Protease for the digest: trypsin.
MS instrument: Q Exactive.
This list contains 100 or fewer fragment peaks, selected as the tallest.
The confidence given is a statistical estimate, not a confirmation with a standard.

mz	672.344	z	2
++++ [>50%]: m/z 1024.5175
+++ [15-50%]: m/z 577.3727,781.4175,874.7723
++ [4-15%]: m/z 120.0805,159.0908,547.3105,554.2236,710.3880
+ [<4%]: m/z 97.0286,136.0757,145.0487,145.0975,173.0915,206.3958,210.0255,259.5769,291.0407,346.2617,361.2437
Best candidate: ATFGWAYWTLK, very strong
PTMs: none
Elemental formula: C68H90N14O15
Monoisotopic mass: 1342.6710 Da
Share of listed intensity explained: 72%
Cleavages seen: 5 of 10
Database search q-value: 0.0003
Observed mass: 1342.673 Da
Peak identities:
120.0805,imm F
136.0757,imm Y
145.0975,a2
159.0908,imm W
173.0915,b2
361.2437,y3
710.3880,y5
781.4175,y6
1024.5175,y8